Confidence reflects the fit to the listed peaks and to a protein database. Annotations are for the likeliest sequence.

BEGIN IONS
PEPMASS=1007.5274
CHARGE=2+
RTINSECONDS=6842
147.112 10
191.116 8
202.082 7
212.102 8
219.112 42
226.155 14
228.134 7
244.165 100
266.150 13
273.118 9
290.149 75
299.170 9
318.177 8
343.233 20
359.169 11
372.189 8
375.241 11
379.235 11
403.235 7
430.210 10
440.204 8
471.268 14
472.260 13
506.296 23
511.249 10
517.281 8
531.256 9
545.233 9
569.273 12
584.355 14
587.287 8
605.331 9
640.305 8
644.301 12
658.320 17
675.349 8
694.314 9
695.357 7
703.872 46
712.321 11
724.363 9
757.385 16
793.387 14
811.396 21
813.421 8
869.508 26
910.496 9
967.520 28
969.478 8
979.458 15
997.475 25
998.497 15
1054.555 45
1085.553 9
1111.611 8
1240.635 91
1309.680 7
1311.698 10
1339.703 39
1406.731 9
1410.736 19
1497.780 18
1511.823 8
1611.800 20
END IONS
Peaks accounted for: 147.112 y1 | 244.165 y2 | 343.233 y3 | 506.296 y4 | 910.496 y8 | 967.520 y9 | 1054.555 y10 | 1240.635 y11 | 1339.703 y12 | 1410.736 y13 | 1497.780 y14 | 1611.800 y15 | 219.112 b2 | 290.149 b3 | 403.235 b4 | 517.281 b5 | 675.349 b7 | 226.155 y2-H2O | 587.287 b6-NH3 | 658.320 b7-NH3 | 757.385 b8-NH3 | 191.116 a2 | 375.241 a4 | 202.082 int NS | 228.134 int LN | 273.118 int NSA | 299.170 int ALN | 372.189 int NSAV | 430.210 int VWSG
Best candidate: FAALNSAVWSGGSFIYVPK
ID confidence: 0.99
Alternatives: none in contention
Molecular formula: C97H140N22O25 | Error: +2.1 ppm | Share of listed intensity explained: 61% | Bonds covered: 14 of 18 | Species: Bacillus atrophaeus | Observed mass: 2013.040 Da

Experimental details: The analysed material came from Bacillus atrophaeus ATCC 9372. Sample details: strain: ATCC 9372; material: spores; extract: SDS-PAGE single band, trypsin digest. Protease used: trypsin. Mass spectrometer used: Q Exactive HF.